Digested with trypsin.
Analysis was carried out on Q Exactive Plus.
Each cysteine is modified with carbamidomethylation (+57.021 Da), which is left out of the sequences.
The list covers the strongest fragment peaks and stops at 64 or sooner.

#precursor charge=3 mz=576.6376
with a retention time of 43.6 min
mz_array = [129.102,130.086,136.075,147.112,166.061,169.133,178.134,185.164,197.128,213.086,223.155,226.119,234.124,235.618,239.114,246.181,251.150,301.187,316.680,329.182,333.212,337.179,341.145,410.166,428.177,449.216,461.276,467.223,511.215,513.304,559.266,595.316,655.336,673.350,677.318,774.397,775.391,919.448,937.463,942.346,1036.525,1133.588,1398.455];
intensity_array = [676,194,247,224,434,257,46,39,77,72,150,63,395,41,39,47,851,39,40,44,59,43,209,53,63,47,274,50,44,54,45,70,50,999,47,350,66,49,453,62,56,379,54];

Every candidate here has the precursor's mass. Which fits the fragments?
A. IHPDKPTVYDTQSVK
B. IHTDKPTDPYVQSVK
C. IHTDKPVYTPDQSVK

C: IHTDKPVYTPDQSVK. b and y ions matched: 5 for A, 9 for B and 13 for C.

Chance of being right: 99%
Explained peaks: 129.102 y1-H2O | 130.086 y1-NH3 | 136.075 Y immonium | 147.112 y1 | 169.133 int. PV-CO | 197.128 int. PV | 213.086 int. PD | 223.155 a2 | 239.114 int. HT | 246.181 y2 | 251.150 b2 | 333.212 y3 | 337.179 y6 2+ | 341.145 int. PDQ | 428.177 int. PDQS | 449.216 b4-H2O | 461.276 y4 | 467.223 b4 | 559.266 y5-NH3 | 595.316 b5 | 655.336 y6-H2O | 673.350 y6 | 774.397 y7 | 919.448 y8-H2O | 937.463 y8 | 1036.525 y9 | 1133.588 y10